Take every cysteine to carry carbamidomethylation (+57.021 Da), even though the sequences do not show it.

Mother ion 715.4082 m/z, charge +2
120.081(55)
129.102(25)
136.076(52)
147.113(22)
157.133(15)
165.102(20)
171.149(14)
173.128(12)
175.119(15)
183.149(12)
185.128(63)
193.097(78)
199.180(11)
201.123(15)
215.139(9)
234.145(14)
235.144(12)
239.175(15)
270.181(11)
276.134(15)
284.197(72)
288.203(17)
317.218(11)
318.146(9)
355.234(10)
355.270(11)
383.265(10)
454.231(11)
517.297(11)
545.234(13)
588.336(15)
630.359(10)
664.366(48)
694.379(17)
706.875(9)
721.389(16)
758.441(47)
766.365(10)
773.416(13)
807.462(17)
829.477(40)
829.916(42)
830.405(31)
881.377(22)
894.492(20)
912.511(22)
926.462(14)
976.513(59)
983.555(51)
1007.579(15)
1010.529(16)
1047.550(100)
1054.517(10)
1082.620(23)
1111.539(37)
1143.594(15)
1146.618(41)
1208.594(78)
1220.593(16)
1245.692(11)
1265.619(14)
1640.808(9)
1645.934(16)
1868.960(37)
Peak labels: {"y1 +K": 147.113, "y3 +GL": 317.218, "y5 +AE": 517.297, "y6 +A": 588.336, "y8 +GL": 758.441, "y9 +A": 829.477, "y10 +M[Oxidation]": 976.513, "y11 +A": 1047.550, "y12 +V": 1146.618, "y13 +V": 1245.692, "b2 +LA": 185.128, "b3 +V": 284.197, "b4 +V": 383.265, "y1-H2O": 129.102, "y10-CH4SO": 912.511, "y11-CH4SO": 983.555, "y12-CH4SO": 1082.620, "a2": 157.133, "a4": 355.270, "internal-AVV": 270.181, "internal-VAM[Oxidation]": 318.146}
Top candidate: LAVVAM[Oxidation]AGLAAEGLK
Match confidence: 99%
Modified residues: oxidation on M6 | Calculated monoisotopic mass: 1428.8010 Da | Error: +0.6 ppm | Matched intensity: 42% | Cleavages seen: 10 of 14 | Order taken from the database: L1-A2, G8-L9, A11-E12, G13-L14

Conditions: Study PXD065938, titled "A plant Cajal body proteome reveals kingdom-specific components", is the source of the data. Species sampled: Nicotiana benthamiana. Conditions of this sample: material: leaf nuclear fractions and isolated Cajal bodies; extract: fluorescence-activated sorted nuclei and particles, crosslink reversed; method: label-free, Orbitrap Exploris 480, top20 HCD; pooled peak list. Digestion of the proteins employed trypsin. Where isotope peaks gave a fragment's charge, it was converted to its singly charged m/z.